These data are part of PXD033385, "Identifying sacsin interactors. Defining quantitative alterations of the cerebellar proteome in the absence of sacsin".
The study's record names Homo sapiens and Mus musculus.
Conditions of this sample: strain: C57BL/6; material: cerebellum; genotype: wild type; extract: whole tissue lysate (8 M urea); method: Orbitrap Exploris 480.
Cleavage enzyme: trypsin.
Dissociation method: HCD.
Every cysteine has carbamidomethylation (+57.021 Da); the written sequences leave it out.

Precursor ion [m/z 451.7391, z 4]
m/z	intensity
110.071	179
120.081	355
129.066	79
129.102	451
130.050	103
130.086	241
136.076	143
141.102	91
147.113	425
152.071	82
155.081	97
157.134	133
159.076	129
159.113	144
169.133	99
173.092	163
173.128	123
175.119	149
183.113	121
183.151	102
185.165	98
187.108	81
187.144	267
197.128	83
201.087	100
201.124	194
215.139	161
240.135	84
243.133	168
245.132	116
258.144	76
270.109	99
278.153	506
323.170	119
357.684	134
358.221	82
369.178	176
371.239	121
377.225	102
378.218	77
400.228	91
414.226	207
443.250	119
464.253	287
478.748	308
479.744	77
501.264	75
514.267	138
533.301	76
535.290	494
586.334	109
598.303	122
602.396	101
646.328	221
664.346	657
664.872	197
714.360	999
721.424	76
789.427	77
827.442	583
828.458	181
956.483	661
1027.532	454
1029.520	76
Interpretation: TIRPMDIEAIEASVMK, 0.99
Monoisotopic mass: 1802.9270 Da; Precursor error: +0.1 ppm; Share of listed intensity explained: 62%; Backbone bonds with an ion: 11 of 15; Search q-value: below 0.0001; Organism: Mus musculus
Interpreted peaks:
  714.360 b6
  956.483 b8
  827.442 b7
  278.153 y2
  535.290 y5
  1027.532 b9
  129.102 y1-18
  147.113 y1
  478.748 b8^2
  464.253 y4
  187.144 a2
  130.086 y1-17
  646.328 y6-18
  414.226 b7^2
  243.133 internal-IE
  173.092 internal-EA-28
  215.139 b2
  159.113 internal-SV-28
  514.267 b9^2
  357.684 b6^2
  159.076 internal-AS
  371.239 b3
  377.225 y3
  201.087 internal-EA
  240.135 internal-ASV-18
  197.128 b2-18
  187.108 internal-SV
  258.144 internal-ASV